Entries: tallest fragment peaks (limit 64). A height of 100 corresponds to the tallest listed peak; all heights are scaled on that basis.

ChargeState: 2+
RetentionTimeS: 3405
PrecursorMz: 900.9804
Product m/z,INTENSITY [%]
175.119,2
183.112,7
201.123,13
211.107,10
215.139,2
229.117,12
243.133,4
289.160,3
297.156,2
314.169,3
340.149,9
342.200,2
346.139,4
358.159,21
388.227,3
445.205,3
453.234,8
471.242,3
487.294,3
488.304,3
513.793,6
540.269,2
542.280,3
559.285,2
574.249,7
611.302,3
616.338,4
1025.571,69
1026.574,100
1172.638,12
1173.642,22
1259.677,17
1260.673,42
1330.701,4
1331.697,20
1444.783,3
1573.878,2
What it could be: {"EVELASFPQAIEVVNR": "confident"}
Modified residues: none
Formula: C80H129N21O26
Monoisotopic mass: 1799.9418 Da
Precursor error: +2.5 ppm
Intensity explained: 49%
Bonds covered: 11 of 15
Taxon: Amycolatopsis mediterranei
Order not fixed by the main ion series: E1-V2, P8-I11
Peak labels:
1025.571,y(9)
358.159,b(3)
1259.677,y(11)
201.123,a(2)
229.117,b(2)
1172.638,y(10)
211.107,b(2)-H2O
340.149,b(3)-H2O
453.234,b(4)-H2O
616.338,y(5)
1330.701,y(12)
243.133,int. EL
471.242,b(4)
487.294,y(4)
542.280,b(5)
611.302,b(6)-H2O
314.169,int. ELA
289.160,y(2)
388.227,y(3)
175.119,y(1)
342.200,int. VEL
297.156,int. PQA
215.139,int. EL-CO

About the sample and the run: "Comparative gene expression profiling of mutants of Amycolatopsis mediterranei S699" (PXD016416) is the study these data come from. Sample source (organism): Amycolatopsis mediterranei S699. Conditions of this sample: material: cells. Protease: trypsin. Spectra from Q Exactive.